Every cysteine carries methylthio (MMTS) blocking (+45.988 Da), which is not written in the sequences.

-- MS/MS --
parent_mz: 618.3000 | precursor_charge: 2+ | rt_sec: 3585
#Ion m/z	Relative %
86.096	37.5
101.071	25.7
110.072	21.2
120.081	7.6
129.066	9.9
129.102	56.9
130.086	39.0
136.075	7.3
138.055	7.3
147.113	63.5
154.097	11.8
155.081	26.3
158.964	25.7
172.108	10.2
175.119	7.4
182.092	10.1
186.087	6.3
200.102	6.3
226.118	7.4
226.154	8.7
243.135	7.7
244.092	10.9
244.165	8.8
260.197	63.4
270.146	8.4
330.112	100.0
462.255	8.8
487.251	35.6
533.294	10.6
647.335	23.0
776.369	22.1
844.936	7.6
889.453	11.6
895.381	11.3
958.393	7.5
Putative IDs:
1) QAM(+15.99)LENASDIK [confident]
Elemental formula: C50H86N14O20S
Precursor mass error: -0.7 ppm
Share of listed intensity explained: 71%
Bond coverage: 8 of 10
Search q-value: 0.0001
From protein: ATP-binding cassette sub-family F member 1 (ABCF1, Q8NE71)
Location: 295-305
Species: Homo sapiens
Order not shown by the fragments: Q1-A2, S8-D9
Peaks accounted for: 147.113: y1; 260.197: y2; 462.255: y4; 533.294: y5; 647.335: y6; 776.369: y7; 889.453: y8; 200.102: b2; 129.102: y1-H2O; 130.086: y1-NH3; 182.092: b2-H2O; 330.112: b3-NH3; 958.393: b9-H2O; 101.071: a1; 172.108: a2; 186.087: int. NA; 243.135: int. LE; 244.092: int. EN; 86.096: L/I immonium

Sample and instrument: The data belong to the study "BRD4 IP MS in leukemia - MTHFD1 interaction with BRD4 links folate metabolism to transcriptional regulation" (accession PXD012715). The sample analysed here came from Homo sapiens. Sample conditions: material: nuclear extract of leukemia cells; treatment: anti-BRD4 pull-down; extract: BRD4 immunopurification, on-bead digest. Peptides were produced with trypsin as the protease. MS instrument: Q Exactive | fragmentation: HCD.